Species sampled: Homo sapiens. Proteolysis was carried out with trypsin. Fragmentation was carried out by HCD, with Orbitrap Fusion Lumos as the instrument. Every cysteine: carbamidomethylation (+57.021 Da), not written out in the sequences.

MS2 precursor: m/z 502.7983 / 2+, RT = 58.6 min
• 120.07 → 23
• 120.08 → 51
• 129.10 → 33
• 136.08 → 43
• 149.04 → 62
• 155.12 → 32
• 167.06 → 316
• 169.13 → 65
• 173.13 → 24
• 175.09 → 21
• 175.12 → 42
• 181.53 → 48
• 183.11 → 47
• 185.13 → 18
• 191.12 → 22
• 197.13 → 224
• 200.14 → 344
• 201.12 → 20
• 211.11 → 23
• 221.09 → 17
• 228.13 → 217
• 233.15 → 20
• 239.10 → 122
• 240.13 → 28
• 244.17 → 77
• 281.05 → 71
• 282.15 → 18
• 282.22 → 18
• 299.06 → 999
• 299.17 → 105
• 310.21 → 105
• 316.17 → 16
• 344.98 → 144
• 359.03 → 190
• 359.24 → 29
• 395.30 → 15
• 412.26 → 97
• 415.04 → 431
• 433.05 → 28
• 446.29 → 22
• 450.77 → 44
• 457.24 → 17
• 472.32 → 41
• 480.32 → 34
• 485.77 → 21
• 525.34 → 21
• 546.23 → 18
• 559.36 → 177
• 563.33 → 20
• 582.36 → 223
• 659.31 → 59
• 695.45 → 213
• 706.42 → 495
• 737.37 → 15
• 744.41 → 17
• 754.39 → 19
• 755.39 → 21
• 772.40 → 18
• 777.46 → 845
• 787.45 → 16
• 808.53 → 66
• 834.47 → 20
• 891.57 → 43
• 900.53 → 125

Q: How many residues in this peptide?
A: 9 residues.

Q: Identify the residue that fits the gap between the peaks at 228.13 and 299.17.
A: Difference 71.04, in line with alanine (A) (residue mass 71.04).

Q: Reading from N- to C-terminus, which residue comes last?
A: Arginine (R)

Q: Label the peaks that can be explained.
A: 175.12 (y1 +R), 359.24 (y3 +AL), 472.32 (y4 +L), 559.36 (y5 +S), 706.42 (y6 +F), 777.46 (y7 +A), 228.13 (b2 +NL), 299.17 (b3 +A), 211.11 (b2-NH3), 282.15 (b3-NH3), 200.14 (a2), 120.08 (F immonium)

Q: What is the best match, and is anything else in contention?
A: NLAFSLALR [0.99]